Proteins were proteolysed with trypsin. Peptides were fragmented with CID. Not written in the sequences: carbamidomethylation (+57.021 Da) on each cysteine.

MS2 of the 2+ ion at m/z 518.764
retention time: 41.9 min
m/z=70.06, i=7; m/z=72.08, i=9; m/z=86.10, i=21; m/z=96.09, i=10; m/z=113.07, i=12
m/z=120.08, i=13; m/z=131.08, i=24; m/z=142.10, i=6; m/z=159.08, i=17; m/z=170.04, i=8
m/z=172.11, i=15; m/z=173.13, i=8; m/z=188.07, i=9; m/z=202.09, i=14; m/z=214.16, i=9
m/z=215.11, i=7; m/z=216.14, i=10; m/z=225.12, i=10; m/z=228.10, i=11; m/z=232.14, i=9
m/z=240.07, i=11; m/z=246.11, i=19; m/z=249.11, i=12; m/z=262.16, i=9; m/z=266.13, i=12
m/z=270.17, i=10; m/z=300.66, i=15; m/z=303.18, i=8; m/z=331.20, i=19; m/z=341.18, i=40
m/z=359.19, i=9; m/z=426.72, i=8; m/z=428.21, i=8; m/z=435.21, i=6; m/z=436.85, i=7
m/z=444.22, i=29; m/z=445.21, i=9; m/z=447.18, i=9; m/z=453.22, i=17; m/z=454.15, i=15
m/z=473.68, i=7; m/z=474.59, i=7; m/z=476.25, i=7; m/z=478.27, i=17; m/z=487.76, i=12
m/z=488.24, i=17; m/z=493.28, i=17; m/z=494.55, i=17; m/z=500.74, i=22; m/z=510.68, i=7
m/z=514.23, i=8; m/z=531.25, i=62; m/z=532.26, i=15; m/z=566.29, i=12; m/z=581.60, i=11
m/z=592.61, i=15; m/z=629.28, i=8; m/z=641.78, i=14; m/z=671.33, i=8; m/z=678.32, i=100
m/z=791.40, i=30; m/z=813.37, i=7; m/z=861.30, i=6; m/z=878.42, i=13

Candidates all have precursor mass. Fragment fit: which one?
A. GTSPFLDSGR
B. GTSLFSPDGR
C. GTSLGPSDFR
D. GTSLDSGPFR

Answer: B
Matched b and y ion counts: 5 for A, 10 for B, 6 for C and 6 for D.

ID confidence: fairly high
Fragment matches: {"y_2": 232.14, "y_4": 444.22, "y_5": 531.25, "y_5^2+": 266.13, "y_6": 678.32, "y_7": 791.40, "y_8": 878.42, "b_2": 159.08, "b_3": 246.11, "b_4": 359.19, "y_2-NH3": 215.11, "y_5-NH3": 514.23, "b_3-H2O": 228.10, "b_4-H2O": 341.18, "b_5-H2O": 488.24, "a_2": 131.08, "int(FSPD)": 447.18, "imm P": 70.06, "imm L/I": 86.10, "imm F": 120.08}